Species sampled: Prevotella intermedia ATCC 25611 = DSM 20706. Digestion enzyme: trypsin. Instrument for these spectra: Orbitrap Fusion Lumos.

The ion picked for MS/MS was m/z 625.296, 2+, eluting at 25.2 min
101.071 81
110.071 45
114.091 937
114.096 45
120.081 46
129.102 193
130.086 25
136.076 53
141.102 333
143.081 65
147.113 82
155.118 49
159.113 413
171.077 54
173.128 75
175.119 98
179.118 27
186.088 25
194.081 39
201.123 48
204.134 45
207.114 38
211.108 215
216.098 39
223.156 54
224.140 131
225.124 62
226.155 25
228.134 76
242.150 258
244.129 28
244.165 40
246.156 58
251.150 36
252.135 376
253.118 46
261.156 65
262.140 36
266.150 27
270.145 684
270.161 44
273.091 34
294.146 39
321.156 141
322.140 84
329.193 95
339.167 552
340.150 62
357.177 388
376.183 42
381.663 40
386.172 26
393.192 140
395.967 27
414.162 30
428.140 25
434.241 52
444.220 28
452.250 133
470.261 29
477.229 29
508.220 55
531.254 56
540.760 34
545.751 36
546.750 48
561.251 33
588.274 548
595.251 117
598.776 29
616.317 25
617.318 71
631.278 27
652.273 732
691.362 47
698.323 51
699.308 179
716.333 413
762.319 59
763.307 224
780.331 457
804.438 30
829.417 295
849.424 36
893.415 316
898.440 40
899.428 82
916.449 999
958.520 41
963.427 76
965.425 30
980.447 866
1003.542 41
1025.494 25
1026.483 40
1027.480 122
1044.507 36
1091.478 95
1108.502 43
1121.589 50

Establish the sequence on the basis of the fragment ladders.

Given a precursor m/z of 625.296 and a charge of 2+, the neutral mass equals 1248.577 Da.

y series (read from the C-terminus; start 19.018, water plus a proton):
y1 175.119: +156.101 = R
y2 246.156: +71.037 = A
y3 393.192: +147.036 = M(+15.99)
y4 508.220: +115.028 = D
y5 595.251: +87.031 = S
y6 652.273: +57.022 = G
y7 780.331: +128.058 = Q
y8 893.415: +113.084 = L/I
y9 980.447: +87.032 = S
y10 1108.502: +128.055 = Q
Remainder from the last y ion to MH+: 141.08 = V with the terminal +42.01

b ladder, starting at 1.007 for a proton, read from the N-terminus:
b(n) 270.145: +269.138 = residues not identified by this step
b(n) 357.177: +87.032 = S
b(n) 470.261: +113.084 = L/I

The spectrum matches (ac)-VQSLQGSDM(ox)AR, whose calculated mass is 1248.577 Da. Caveat: nothing in these steps tells L from I.

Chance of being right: 0.85
Assigned peaks:
* 916.449 = y9-CH4SO+
* 114.091 = a1+
* 980.447 = y9+
* 652.273 = y6+
* 270.145 = b2+
* 339.167 = b3-H2O+
* 588.274 = y6-CH4SO+
* 780.331 = y7+
* 716.333 = y7-CH4SO+
* 357.177 = b3+
* 252.135 = b2-H2O+
* 893.415 = y8+
* 829.417 = y8-CH4SO+
* 242.150 = a2+
* 763.307 = y7-NH3+
* 393.192 = y3+
* 452.250 = b4-H2O+
* 595.251 = y5+
* 175.119 = y1+
* 329.193 = y3-CH4SO+
* 1091.478 = y10-NH3+
* 101.071 = immonium Q
* 963.427 = y9-NH3+
* 173.128 = SL-CO internal
* 340.150 = b3-NH3+
* 762.319 = y7-H2O+
* 246.156 = y2+
* 531.254 = y5-CH4SO+
* 508.220 = y4+
* 201.123 = SL internal
* 253.118 = b2-NH3+
* 1108.502 = y10+
* 381.663 = y7-H2O++
* 216.098 = QS internal
* 1044.507 = y10-CH4SO+
* 545.751 = y10-H2O++
* 470.261 = b4+
* 444.220 = y4-CH4SO+
* 186.088 = QG internal